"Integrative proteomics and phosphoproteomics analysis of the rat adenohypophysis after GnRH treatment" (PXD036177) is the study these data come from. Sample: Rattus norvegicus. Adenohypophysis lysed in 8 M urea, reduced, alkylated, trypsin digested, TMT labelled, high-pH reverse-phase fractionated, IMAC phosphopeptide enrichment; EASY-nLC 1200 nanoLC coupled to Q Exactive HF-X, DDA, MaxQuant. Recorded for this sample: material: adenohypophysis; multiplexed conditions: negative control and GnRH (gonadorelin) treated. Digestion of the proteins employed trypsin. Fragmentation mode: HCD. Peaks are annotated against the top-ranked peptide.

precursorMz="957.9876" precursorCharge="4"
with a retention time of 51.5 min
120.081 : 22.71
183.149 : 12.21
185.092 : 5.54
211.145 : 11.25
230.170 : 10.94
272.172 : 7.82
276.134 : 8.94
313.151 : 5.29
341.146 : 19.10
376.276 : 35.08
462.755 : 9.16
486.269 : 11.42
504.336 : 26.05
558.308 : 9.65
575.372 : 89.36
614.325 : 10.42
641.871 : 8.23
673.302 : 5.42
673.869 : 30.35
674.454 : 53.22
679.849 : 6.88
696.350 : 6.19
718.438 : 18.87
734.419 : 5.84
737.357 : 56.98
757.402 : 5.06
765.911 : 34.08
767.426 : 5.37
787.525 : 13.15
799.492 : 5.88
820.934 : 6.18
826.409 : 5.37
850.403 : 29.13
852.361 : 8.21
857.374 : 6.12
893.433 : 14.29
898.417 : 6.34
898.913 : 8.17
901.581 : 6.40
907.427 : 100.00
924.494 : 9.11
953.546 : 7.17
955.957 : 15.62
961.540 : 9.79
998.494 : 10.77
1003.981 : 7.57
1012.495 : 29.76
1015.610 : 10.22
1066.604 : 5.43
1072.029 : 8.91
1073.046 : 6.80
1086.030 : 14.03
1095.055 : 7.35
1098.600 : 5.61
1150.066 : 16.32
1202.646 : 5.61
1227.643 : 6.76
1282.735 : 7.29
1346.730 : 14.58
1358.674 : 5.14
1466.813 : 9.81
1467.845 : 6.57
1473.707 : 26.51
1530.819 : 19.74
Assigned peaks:
| m/z | ion |
|---|---|
| 376.28 | y1 |
| 504.34 | y2 |
| 575.37 | y3 |
| 787.53 | y5 |
| 901.58 | y6 |
| 1015.61 | y7 |
| 1346.73 | y10 |
| 673.87 | y10^2 |
| 1530.82 | y12 |
| 765.91 | y12^2 |
| 718.44 | b4 |
| 961.54 | b6 |
| 1098.60 | b7 |
| 1227.64 | b8 |
| 614.33 | b8^2 |
| 1358.67 | b9 |
| 679.85 | b9^2 |
| 1473.71 | b10 |
| 737.36 | b10^2 |
| 850.40 | b12^2 |
| 907.43 | b13^2 |
| 955.96 | b14^2 |
| 1012.50 | b15^2 |
| 1086.03 | b16^2 |
| 1150.07 | b17^2 |
| 1282.74 | y10-CH4SO |
| 641.87 | y10-CH4SO^2 |
| 1466.81 | y12-CH4SO |
| 757.40 | y12-NH3^2 |
| 820.93 | y13-H2O^2 |
| 898.42 | b13-H2O^2 |
| 898.91 | b13-NH3^2 |
| 1003.98 | b15-NH3^2 |
| 183.15 | int(PL-CO) |
| 185.09 | int(PS) |
| 211.15 | int(PL) |
| 276.13 | int(FQ) |
| 313.15 | int(QPS) |
| 341.15 | int(PEN) |
| 486.27 | int(PLFQ) |
| 673.30 | int(PSM(+15.99)NNL) |
| 120.08 | imm(F) |
| 230.17 | whole tag |
Putative peptide: (+229.16)-FILDGWHEMDPENPLFQPSPSM(+15.99)NNLVAQK(+229.16), 0.99
PTMs: a TMT 6/10/11-plex tag on the N-terminus, oxidation on M22 and a TMT 6/10/11-plex tag on K29
Formula: C167[13C]8H264N40[15N]2O50S2
Monoisotopic mass: 3827.9057 Da
Precursor mass error: +4.1 ppm
Bond coverage: 19 of 28
Precursor neutral mass: 3827.921 Da